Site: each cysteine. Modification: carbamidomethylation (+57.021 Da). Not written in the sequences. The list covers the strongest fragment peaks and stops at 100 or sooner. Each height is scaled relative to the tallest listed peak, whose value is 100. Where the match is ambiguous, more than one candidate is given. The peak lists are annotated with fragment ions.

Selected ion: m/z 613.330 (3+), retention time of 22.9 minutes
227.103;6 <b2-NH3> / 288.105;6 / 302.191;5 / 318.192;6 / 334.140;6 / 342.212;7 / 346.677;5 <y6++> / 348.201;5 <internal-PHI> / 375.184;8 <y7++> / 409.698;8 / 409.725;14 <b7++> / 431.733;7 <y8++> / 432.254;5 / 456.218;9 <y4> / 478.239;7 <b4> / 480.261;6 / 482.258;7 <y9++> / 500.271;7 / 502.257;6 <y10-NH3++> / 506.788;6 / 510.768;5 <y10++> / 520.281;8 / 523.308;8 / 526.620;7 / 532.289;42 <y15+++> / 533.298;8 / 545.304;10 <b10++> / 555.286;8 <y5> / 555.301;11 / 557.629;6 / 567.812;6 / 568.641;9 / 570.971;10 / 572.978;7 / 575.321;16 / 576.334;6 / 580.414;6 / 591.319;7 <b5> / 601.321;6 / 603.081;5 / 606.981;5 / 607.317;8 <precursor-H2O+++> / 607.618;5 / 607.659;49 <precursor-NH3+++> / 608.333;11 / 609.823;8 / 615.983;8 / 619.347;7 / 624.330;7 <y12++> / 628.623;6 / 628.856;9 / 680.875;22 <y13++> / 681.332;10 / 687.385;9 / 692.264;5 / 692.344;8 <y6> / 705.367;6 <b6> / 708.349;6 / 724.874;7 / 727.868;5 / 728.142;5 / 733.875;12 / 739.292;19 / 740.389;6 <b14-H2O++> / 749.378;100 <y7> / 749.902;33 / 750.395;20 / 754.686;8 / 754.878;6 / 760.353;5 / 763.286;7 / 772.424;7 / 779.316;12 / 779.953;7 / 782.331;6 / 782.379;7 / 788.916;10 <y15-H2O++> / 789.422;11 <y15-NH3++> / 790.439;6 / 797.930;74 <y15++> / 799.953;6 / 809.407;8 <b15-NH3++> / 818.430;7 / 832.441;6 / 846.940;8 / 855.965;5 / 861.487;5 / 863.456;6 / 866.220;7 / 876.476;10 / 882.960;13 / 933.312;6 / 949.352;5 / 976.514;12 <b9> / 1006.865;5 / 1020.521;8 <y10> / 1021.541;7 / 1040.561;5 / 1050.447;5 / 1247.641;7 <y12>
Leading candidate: DKPHINIGTIGHVDHGK
Estimated probability: 99%
Modified residues: none
Calculated monoisotopic mass: 1836.9595 Da
Explained intensity: 47%
Cleavages seen: 11 of 16

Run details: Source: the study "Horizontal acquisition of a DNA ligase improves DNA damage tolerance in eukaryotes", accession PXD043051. The sample material stems from Adineta vaga. Recorded for this sample: material: whole animal soluble protein extract. Protease for the digest: trypsin. Data were collected on timsTOF Pro.